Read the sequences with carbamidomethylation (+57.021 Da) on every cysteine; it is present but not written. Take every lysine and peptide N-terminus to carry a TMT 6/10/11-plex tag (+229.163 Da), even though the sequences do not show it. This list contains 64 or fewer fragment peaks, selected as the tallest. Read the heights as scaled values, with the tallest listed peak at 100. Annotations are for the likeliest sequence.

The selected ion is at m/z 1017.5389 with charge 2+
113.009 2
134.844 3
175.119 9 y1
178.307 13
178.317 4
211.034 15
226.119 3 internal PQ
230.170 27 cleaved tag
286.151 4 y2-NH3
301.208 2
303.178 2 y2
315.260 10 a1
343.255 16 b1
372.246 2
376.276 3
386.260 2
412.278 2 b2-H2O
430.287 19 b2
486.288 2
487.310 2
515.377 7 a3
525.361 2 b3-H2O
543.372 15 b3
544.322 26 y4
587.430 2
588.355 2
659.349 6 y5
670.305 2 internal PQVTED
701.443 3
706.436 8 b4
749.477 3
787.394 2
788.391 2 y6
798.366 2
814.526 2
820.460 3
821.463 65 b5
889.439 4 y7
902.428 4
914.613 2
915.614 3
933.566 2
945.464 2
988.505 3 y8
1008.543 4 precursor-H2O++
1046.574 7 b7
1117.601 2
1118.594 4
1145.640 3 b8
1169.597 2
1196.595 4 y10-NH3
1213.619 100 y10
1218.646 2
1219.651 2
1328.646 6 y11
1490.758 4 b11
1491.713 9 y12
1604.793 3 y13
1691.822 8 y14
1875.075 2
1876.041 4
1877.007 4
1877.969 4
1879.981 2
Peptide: LSIYDPQVTEDQIQR 99%
Precursor mass error: +0.0 ppm | Precursor neutral mass: 2033.063 Da | Order not fixed by the main ion series: P6-Q7, Q12-I13

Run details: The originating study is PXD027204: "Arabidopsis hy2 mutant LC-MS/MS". Sample organism: Arabidopsis thaliana. The peptides come from proteins digested with trypsin. The measurements used Orbitrap Fusion Lumos as the mass spectrometer and HCD for fragmentation.